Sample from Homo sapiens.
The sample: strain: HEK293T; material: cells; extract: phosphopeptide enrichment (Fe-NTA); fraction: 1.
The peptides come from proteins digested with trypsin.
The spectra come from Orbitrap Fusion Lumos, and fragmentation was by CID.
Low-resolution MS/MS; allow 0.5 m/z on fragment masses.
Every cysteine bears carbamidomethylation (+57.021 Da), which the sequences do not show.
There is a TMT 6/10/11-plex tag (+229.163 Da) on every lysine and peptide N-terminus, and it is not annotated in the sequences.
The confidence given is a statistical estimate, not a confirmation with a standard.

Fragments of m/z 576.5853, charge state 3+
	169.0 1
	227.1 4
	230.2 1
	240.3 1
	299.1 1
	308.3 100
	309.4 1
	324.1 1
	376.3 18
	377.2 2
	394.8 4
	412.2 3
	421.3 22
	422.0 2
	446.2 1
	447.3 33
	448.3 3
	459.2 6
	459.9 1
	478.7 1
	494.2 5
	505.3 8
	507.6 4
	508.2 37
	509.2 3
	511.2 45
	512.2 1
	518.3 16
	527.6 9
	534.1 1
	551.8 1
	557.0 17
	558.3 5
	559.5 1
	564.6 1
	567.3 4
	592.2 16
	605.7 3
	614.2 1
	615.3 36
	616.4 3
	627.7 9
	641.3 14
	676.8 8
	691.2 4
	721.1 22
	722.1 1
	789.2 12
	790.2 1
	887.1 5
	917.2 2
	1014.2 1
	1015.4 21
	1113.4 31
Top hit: S(+79.97)VS(+79.97)GS(+79.97)PEPAAK
Probability correct: 98%
Alternatives: none found
Modified residues: phosphorylation on S1, phosphorylation on S3 and phosphorylation on S5
Explained intensity: 71%
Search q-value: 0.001
Species: Homo sapiens
Measured neutral mass: 1726.734 Da
Residues whose order the peaks leave open: S1-S5, P6-E7
Annotation:
- 308.3: y4^2+
- 508.2: b7-H3PO4^2+
- 615.3: y4
- 447.3: y2
- 1113.4: b7
- 421.3: y6^2+
- 1015.4: b7-H3PO4
- 376.3: y1
- 557.0: b7^2+ or b8-H3PO4^2+
- 518.3: y3
- 592.2: b9-H3PO4^2+
- 641.3: b9^2+
- 627.7: b10-H3PO4^2+
- 676.8: b10^2+
- 887.1: b5
- 605.7: b8^2+
- 616.4: y4 iso1
- 412.2: y6-H2O^2+
- 448.3: y2 iso1
- 377.2: y1 iso1